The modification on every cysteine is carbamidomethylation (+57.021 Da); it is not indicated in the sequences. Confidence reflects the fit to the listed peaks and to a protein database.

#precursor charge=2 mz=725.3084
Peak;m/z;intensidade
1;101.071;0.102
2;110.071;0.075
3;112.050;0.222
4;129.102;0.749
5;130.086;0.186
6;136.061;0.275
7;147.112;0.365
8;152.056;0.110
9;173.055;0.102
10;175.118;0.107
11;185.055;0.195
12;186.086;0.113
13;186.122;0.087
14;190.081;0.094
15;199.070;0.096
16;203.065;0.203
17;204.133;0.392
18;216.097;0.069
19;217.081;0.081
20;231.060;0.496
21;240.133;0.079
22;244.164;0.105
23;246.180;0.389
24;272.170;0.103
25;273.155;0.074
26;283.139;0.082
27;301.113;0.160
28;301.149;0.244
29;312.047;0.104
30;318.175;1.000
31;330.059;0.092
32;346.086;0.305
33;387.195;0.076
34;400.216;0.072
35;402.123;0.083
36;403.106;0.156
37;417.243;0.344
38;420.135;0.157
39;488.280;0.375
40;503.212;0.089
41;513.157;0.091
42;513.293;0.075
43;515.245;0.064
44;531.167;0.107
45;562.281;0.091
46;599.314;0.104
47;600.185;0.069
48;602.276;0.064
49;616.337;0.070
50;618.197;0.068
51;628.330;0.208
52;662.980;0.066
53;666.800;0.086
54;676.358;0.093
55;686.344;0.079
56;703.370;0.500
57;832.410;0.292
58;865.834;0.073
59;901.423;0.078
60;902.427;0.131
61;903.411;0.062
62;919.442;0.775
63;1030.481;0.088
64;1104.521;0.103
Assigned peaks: 101.071 [imm Q], 129.102 [y1-H2O], 130.086 [y1-NH3], 147.112 [y1], 173.055 [int DG], 186.086 [int GQ], 186.122 [y2-H2O], 199.070 [int SE-H2O], 203.065 [a2], 204.133 [y2], 216.097 [int QS], 217.081 [int SE], 231.060 [b2], 301.113 [int DGQ], 301.149 [y3-NH3], 318.175 [y3], 346.086 [b3], 400.216 [y4-NH3], 403.106 [b4], 417.243 [y4], 488.280 [y5], 513.157 [b5-H2O], 515.245 [y10-H2O++], 531.167 [b5], 599.314 [y6-NH3], 600.185 [b6-H2O], 616.337 [y6], 618.197 [b6], 686.344 [y7-NH3], 703.370 [y7], 832.410 [y8], 919.442 [y9], 1030.481 [y10-NH3], 1104.521 [y11]
Interpretation: DDDGQSESQAVNGK
Confidence: high
Formula: C55H88N18O28 | Mass error: +0.5 ppm | Intensity explained: 70% | Bonds covered: 12 of 13 | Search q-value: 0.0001 | From protein: Chromogranin-A (Chga, P10354) | Position in protein: 281-294 | Species: Rattus norvegicus | Observed mass: 1448.602 Da | Residues the ladder does not order: none

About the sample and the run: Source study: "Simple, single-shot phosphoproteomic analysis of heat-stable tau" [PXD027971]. Organisms in this study: Macaca mulatta and Rattus norvegicus. The protease here was trypsin. Note that the instrument was Q Exactive.